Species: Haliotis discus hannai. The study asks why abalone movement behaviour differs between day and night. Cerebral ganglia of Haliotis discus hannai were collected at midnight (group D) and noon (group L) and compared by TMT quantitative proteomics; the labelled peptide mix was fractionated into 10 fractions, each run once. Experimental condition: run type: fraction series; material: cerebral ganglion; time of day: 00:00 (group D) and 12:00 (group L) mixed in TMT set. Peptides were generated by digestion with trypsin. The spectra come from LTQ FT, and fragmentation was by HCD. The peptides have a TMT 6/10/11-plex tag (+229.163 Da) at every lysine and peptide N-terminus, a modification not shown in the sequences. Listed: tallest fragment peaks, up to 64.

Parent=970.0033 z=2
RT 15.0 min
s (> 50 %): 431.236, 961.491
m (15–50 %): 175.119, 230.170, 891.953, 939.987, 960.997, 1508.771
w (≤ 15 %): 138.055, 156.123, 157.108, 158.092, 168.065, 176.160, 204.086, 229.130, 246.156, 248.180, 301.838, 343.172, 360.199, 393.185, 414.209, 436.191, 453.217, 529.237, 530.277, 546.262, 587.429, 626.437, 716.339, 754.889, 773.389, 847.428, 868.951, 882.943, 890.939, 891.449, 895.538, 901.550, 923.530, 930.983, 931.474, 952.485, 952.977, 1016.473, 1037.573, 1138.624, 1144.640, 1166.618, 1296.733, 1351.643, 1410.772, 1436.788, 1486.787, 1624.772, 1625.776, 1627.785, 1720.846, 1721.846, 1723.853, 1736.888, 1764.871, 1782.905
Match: KNAENELNDANAR plus a sodium ion in place of a proton (+21.982 Da), site not determined
Match confidence: 90%
Alternative assignments: nothing close
Fragment annotation: 157.108: y(1)-H2O, 158.092: y(1)-NH3, 175.119: y(1), 229.130: y(2)-NH3, 230.170: cleaved tag, 246.156: y(2), 343.172: y(3)-NH3, 360.199: y(3), 414.209: y(4)-NH3, 431.236: y(4), 529.237: y(5)-NH3, 546.262: y(5), 587.429: b(1), 754.889: b(9)++, 773.389: y(7), 847.428: b(11)++, 882.943: b(12)++, 895.538: a(4), 923.530: b(4), 960.997: precursor-H2O++, 961.491: precursor-NH3++, 1016.473: y(9), 1037.573: b(5), 1138.624: a(6), 1166.618: b(6), 1508.771: b(9)